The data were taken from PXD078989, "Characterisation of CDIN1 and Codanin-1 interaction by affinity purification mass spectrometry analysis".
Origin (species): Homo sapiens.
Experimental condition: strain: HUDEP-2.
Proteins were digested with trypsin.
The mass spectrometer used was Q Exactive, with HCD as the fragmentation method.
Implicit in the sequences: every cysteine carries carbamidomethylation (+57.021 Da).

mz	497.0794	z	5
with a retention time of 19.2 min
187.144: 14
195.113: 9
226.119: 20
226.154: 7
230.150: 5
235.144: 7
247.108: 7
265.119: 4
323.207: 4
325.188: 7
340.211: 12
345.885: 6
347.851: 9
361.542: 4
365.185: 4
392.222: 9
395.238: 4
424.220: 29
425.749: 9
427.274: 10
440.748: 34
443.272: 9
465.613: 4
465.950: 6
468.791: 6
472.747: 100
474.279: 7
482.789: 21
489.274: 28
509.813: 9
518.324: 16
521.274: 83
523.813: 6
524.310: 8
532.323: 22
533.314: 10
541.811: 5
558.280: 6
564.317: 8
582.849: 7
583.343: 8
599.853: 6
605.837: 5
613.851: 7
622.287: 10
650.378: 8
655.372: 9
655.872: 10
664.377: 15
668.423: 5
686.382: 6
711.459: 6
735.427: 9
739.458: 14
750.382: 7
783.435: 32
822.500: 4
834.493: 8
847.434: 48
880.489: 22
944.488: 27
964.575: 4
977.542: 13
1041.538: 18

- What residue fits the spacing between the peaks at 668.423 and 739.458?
  Measured gap 71.035 versus residue mass 71.037: a match to alanine (A).

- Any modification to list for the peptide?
  Yes. Modification entry: oxidation on M20.

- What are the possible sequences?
  TKGRPKAPQVYTIPPPKEQM[Oxidation]AK (almost certain, 99%)

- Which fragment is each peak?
  195.11 (PP internal), 226.12 (PQ internal), 226.15 (PK internal), 230.15 (b2), 247.11 (YT-H2O internal), 265.12 (YT internal), 323.21 (PPK internal), 325.19 (PQV internal), 347.85 (y9+++), 365.19 (y3), 392.22 (y7-CH4SO++), 424.22 (y7++), 440.75 (y8-CH4SO++), 443.27 (b4), 472.75 (y8++), 474.28 (b9-NH3++), 482.79 (b9++), 489.27 (y9-CH4SO++), 521.27 (y9++), 523.81 (b10-NH3++), 524.31 (b10-NH3++ M+1), 532.32 (b10++), 613.85 (b11++), 622.29 (y5), 655.37 (b12-H2O++), 655.87 (b12-H2O++ M+1), 664.38 (b12++), 668.42 (b6), 686.38 (y6-CH4SO), 711.46 (a7), 739.46 (b7), 750.38 (y6), 783.44 (y7-CH4SO), 847.43 (y7), 880.49 (y8-CH4SO), 944.49 (y8), 964.58 (b9), 977.54 (y9-CH4SO), 1041.54 (y9)

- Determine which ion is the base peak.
  Assignment for m/z 472.747: y8++, i.e. the last 8 residues (PPKEQMAK), charge 2+.